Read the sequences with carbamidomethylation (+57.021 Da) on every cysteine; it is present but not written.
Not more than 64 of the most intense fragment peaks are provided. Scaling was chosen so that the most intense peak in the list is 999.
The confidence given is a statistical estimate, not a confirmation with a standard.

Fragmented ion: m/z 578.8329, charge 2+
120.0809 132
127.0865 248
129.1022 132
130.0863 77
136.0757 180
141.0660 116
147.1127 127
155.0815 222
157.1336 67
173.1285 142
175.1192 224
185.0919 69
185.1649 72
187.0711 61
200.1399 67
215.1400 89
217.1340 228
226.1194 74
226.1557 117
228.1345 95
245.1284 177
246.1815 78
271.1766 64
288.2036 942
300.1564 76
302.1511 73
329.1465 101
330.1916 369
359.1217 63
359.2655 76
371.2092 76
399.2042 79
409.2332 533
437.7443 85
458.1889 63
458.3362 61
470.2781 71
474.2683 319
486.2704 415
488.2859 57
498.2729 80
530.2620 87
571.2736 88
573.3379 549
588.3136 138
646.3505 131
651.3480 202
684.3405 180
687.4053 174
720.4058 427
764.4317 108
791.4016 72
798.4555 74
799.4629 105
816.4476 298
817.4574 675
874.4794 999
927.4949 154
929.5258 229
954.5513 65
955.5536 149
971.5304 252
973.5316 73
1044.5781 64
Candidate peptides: {"GGILENDVIVK": 0.90}
Mods: none
Formula: C51H89N13O17
Calculated mass: 1155.6499 Da
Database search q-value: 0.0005
Protein match: Probable serine protease HtrA1 (htrA1, O06291)
Order not fixed by the main ion series: G1-I3, N6-D7
Labelled peaks:
  129.1022 y1-18
  130.0863 y1-17
  147.1127 y1
  200.1399 a3
  228.1345 b3
  246.1815 y2
  359.2655 y3
  458.3362 y4
  687.4053 y6
  816.4476 y7
  929.5258 y8
Probable second peptide in the scan: ADPGPFVADLR/2 at m/z 579.30, with y1 175.1192, b2 187.0711, y2 288.2036, y4 474.2683, y5 573.3379, b7 684.3405, y6 720.4058, y7 817.4574, y8 874.4794, y9 971.5304

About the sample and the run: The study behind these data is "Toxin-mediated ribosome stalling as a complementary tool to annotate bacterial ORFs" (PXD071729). The sample was taken from Mycobacterium tuberculosis H37Rv. The proteins underwent trypsin digestion. Measured on Orbitrap Eclipse.